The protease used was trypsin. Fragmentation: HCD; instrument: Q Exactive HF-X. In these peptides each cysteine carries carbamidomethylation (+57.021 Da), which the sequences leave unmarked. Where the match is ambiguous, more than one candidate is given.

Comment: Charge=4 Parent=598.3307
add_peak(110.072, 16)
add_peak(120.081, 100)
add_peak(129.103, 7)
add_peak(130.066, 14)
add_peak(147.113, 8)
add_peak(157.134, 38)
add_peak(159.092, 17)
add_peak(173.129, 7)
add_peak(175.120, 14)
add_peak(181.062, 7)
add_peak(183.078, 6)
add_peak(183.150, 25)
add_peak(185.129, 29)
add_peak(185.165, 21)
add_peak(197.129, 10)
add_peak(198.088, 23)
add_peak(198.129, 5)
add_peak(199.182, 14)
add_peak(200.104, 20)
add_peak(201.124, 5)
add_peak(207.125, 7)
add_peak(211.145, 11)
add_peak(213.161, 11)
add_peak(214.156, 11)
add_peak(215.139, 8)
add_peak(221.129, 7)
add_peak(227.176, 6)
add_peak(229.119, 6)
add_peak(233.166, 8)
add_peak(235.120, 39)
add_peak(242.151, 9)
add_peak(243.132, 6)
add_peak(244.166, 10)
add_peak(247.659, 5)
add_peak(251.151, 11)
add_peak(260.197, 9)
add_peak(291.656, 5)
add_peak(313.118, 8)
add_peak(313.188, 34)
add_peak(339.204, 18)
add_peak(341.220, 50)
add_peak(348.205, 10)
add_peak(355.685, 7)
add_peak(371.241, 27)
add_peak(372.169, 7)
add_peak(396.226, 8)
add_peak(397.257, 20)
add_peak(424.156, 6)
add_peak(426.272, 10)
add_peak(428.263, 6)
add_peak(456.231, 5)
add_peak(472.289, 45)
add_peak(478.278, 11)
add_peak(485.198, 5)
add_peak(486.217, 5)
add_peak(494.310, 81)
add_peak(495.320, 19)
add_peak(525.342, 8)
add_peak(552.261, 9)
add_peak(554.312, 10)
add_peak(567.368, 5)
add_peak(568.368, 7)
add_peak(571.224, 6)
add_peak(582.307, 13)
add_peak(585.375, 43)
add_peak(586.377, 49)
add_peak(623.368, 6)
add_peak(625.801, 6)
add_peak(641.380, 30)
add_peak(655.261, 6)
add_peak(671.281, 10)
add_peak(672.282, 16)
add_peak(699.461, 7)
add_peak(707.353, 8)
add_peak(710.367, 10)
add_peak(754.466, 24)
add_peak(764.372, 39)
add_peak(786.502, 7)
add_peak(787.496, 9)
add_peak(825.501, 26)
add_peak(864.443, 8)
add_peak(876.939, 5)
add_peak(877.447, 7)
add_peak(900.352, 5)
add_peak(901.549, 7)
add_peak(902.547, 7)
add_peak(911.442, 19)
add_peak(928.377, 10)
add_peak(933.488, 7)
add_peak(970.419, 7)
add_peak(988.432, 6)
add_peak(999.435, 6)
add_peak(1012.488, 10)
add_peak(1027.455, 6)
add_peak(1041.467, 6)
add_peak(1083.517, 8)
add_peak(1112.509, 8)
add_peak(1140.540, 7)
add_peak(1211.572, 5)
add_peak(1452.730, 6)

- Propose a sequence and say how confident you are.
  LAQLVINGEHDDFLALFPHLK
Conf.: 0.99

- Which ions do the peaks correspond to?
  147.11 y1; 260.20 y2; 397.26 y3; 494.31 y4; 247.66 y4^2; 641.38 y5; 754.47 y6; 825.50 y7; 876.94 y15^2; 933.49 y16^2; 185.13 b2; 313.19 b3; 426.27 b4; 525.34 b5; 1452.73 b13; 129.10 y1-18; 157.13 a2; 341.22 QLV internal; 348.21 PHL internal; 110.07 imm. H; 120.08 imm. F; 877.45 y15^2+i

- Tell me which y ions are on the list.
  y1, y2, y3, y4, y5, y6, y7, y15 and y16.

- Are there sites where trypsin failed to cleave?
  None were missed.